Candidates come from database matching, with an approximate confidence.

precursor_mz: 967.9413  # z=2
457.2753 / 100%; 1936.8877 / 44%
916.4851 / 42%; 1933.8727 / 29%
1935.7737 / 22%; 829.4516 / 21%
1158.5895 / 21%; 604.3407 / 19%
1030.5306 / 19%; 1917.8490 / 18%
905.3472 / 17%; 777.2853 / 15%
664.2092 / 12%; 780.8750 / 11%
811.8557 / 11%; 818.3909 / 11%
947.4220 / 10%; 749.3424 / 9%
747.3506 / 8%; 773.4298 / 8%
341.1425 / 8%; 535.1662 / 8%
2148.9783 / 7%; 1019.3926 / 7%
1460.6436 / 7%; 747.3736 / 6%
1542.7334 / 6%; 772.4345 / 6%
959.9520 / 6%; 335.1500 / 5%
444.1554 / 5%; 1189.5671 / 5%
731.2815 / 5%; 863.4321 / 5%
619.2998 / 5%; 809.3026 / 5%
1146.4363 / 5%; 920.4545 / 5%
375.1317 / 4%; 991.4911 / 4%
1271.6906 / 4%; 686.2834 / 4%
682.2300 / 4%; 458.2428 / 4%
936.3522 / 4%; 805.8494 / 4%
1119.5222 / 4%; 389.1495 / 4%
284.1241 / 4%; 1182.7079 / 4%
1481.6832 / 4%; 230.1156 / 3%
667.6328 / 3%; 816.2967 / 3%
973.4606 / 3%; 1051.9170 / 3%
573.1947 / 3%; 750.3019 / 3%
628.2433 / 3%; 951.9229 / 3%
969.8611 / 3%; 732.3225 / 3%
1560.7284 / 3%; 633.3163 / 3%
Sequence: DC[Carbamidomethyl]VC[Carbamidomethyl]ELQNSGPAFPVNK
Match confidence: confident, 99%
Mods: carbamidomethylation on C2 and carbamidomethylation on C4
Formula: C81H127N23O28S2
Calculated mass: 1933.8662 Da
Matched intensity: 50%
Backbone bonds with an ion: 10 of 16
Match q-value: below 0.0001
Fragment matches:
| m/z | ion |
|---|---|
| 375.1317 | b3 |
| 389.1495 | int VC[Carbamidomethyl]E |
| 457.2753 | y4 |
| 535.1662 | b4 |
| 604.3407 | y5 |
| 664.2092 | b5 |
| 772.4345 | y7 |
| 777.2853 | b6 |
| 780.8750 | y14++ |
| 829.4516 | y8 |
| 905.3472 | b7 |
| 916.4851 | y9 |
| 1019.3926 | b8 |
| 1030.5306 | y10 |
| 1158.5895 | y11 |
| 1271.6906 | y12 |
| 1542.7334 | y14-H2O |
| 1560.7284 | y14 |

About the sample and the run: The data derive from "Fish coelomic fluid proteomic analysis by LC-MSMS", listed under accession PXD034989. Peptides were generated by digestion with trypsin. Source instrument: timsTOF Pro.